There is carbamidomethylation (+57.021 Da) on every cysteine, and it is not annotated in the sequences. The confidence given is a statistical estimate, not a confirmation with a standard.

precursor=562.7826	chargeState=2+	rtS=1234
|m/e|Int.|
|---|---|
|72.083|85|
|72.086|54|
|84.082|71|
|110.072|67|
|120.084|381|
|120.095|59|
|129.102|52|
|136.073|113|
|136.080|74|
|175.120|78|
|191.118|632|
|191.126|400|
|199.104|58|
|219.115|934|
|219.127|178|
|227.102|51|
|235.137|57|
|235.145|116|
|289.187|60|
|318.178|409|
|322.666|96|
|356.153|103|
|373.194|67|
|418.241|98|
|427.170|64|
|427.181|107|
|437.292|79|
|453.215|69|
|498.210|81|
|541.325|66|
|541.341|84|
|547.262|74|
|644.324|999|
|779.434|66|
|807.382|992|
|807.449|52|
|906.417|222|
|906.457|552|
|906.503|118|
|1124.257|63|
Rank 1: AFVYPEEAAK
Certainty: confident
Mods: none | Formula: C53H77N11O16 | Calculated mass: 1123.5550 Da | Bond coverage: 5 of 9 | Protein match: Elongation factor G (fusA, A0ABM9GR46) | Taxon: Streptomyces globisporus | Precursor neutral mass: 1123.551 Da | Stretches of unproven order: A1-F2, A8-K10
Labelled peaks:
72.08 → imm(V)
84.08 → imm(K-NH3)
129.10 → y1-H2O
136.07 → imm(Y)
191.12 → a2
219.12 → b2
227.10 → internal-PE
289.19 → y3
318.18 → b3
322.67 → y6^2
427.18 → internal-PEEA
547.26 → y5
644.32 → y6
807.38 → y7
906.46 → y8

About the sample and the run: Origin (species): Streptomyces globisporus. Streptomyces isolates from the rhizosphere of wild medicinal plants are screened for novel bioactive compounds, with shotgun proteomics used to support discovery and characterization. Isolates were grown in ISP-4 broth for three days and their intracellular proteins were profiled. Experimental condition: material: mycelium; setting: rhizosphere isolate of wild medicinal plants; medium: ISP-4 broth; time: 3 days growth; extract: intracellular proteins, tryptic digest. The protease here was trypsin. The peptides were measured on TripleTOF 5600.